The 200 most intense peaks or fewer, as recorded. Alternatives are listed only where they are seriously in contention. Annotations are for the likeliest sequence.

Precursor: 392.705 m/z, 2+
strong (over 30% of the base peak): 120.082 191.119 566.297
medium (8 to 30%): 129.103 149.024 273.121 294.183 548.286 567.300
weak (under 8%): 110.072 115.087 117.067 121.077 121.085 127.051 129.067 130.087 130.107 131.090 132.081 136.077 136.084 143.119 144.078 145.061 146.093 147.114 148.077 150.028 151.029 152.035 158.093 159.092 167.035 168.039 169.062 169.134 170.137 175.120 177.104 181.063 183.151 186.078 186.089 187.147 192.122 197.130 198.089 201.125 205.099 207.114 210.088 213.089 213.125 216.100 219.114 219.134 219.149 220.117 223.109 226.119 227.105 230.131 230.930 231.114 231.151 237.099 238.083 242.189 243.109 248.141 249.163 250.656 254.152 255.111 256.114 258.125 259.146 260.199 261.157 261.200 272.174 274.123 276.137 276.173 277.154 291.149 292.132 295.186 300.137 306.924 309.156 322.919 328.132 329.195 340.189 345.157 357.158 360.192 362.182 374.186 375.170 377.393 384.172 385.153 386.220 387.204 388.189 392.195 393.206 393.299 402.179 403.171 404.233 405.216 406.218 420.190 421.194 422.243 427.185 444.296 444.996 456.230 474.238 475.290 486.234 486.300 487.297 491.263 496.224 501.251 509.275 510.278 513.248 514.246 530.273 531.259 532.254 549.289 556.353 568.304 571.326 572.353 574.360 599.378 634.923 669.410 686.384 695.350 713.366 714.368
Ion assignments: {"147.114": "y1 +K", "294.183": "y2 +F", "422.243": "y3 +Q", "509.275": "y4 +S", "566.297": "y5 +G", "713.366": "y6 +F", "219.114": "b2 +AF", "276.137": "b3 +G", "129.103": "y1-18", "130.087": "y1-17", "276.173": "y2-18", "277.154": "y2-17", "404.233": "y3-18", "405.216": "y3-17", "491.263": "y4-18", "548.286": "y5-18", "695.350": "y6-18", "258.125": "b3-18", "345.157": "b4-18", "191.119": "a2", "248.141": "a3", "117.067": "GS-28 internal", "127.051": "GS-18 internal", "145.061": "GS internal", "177.104": "FG-28 internal", "198.089": "SQ-18 internal", "205.099": "FG internal", "216.100": "SQ internal", "255.111": "GSQ-18 internal", "273.121": "GSQ internal", "292.132": "FGS internal", "420.190": "FGSQ internal", "120.082": "F immonium", "121.085": "F immonium+i", "130.107": "y1-18+i", "131.090": "y1-17+i", "192.122": "a2+i", "220.117": "b2+i", "256.114": "GSQ-18 internal+i", "274.123": "GSQ internal+i", "295.186": "y2+i", "406.218": "y3-17+i", "421.194": "FGSQ internal+i", "510.278": "y4+i", "549.289": "y5-18+i", "567.300": "y5+i", "568.304": "y5+2i", "714.368": "y6+i"}
Sequence: AFGSQFK (confidence 0.99)
Mods: none | Elemental formula: C37H53N9O10 | Theoretical neutral mass: 783.3915 Da | Matched intensity: 82% | Bonds covered: 6 of 6 | From protein: Zinc finger protein 281 (ZNF281, Q9Y2X9) | Position in protein: 834-840 | Taxon: Homo sapiens | Measured neutral mass: 783.395 Da | Residues the ladder does not order: none

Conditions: Sampled organism(s): Homo sapiens. The data were collected using HCD fragmentation.